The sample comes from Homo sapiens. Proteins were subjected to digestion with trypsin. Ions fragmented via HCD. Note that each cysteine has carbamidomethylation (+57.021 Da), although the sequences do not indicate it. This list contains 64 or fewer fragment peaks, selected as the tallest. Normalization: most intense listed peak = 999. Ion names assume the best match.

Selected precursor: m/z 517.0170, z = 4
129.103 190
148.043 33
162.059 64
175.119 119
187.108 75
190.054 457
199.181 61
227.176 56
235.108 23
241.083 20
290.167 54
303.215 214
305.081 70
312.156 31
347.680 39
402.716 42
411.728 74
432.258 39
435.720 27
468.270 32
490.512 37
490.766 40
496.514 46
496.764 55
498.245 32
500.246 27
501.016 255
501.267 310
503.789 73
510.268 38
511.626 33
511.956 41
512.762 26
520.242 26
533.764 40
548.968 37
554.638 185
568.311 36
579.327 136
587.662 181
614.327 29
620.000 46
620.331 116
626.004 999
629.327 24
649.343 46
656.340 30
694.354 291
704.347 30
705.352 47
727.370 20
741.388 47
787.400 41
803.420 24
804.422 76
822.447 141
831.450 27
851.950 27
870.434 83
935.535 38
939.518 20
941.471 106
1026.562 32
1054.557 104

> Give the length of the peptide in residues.
16 amino acid residues.

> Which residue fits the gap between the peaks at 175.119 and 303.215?
The spacing comes out at 128.096. That corresponds to lysine (K), residue mass 128.095.

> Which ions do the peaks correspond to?
175.119 → y1
303.215 → y2
432.258 → y3
579.327 → y4
290.167 → y4^2
694.354 → y5
347.680 → y5^2
822.447 → y6
411.728 → y6^2
935.535 → y7
468.270 → y7^2
503.789 → y8^2
568.311 → y9^2
511.626 → y12^3
831.450 → y13^2
554.638 → y13^3
587.662 → y14^3
626.004 → y15^3
190.054 → b1
305.081 → b2
241.083 → b2-CH4SO
162.059 → a1
501.016 → p-CH4SO^4
512.762 → p-NH3^4
500.246 → internal DVER
520.242 → internal KDFE
501.267 → p-CH4SO^4 13C
511.956 → y12^3 13C

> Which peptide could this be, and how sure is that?
[Acetyl]-M[Oxidation]DVERLQEALKDFEKR
Confidence: almost certain, 99%

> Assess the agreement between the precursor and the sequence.
The computed m/z is 517.0150; the error is therefore +3.8 ppm.